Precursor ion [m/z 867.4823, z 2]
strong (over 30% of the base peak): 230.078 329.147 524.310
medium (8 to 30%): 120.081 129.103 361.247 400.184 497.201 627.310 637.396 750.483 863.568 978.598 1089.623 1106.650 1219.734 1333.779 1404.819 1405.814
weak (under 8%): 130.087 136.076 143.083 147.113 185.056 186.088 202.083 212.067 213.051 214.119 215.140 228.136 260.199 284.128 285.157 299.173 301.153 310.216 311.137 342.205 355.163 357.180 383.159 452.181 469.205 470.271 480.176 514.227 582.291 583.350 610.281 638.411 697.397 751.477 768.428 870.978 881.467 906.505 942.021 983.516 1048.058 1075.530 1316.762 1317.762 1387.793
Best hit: DNVANLQDLLIYTLK via the M+1 peak
Reliability: highly likely, 90%
Runners-up: nothing close
Theoretical neutral mass: 1731.9407 Da | Intensity explained: 84% | Bonds covered: 13 of 14 | Measured neutral mass: 1732.950 Da (M+1 peak) | Residues whose order the peaks leave open: D1-N2
Peak identities: {"147.113": "y1", "260.199": "y2", "361.247": "y3", "524.310": "y4", "637.396": "y5", "750.483": "y6", "863.568": "y7", "978.598": "y8", "1106.650": "y9", "1219.734": "y10", "1333.779": "y11", "1404.819": "y12", "230.078": "b2", "329.147": "b3", "400.184": "b4", "514.227": "b5", "627.310": "b6", "129.103": "y1-H2O", "130.087": "y1-NH3", "1089.623": "y9-NH3", "1316.762": "y11-NH3", "1387.793": "y12-NH3", "212.067": "b2-H2O", "213.051": "b2-NH3", "311.137": "b3-H2O", "383.159": "b4-NH3", "497.201": "b5-NH3", "610.281": "b6-NH3", "202.083": "a2", "301.153": "a3", "186.088": "internal AN", "214.119": "internal NV", "215.140": "internal TL", "228.136": "internal NL", "285.157": "internal NVA", "299.173": "internal ANL", "342.205": "internal DLL", "357.180": "internal LQD", "136.076": "Y immonium", "1317.762": "y11-NH3 M+1", "1405.814": "y12 M+1"}

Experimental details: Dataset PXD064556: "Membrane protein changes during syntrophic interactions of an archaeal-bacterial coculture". Species in the dataset: Nitratidesulfovibrio vulgaris str. Hildenborough and Methanococcus maripaludis S2. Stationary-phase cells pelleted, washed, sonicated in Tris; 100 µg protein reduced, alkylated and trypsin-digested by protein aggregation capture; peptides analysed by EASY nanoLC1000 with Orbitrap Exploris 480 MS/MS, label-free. The sample: material: whole cells; medium: CCMA medium, anaerobic, 37 °C; time: stationary phase. The peptides result from digestion with trypsin. MS2 spectra: HCD, acquired on Orbitrap Exploris 480.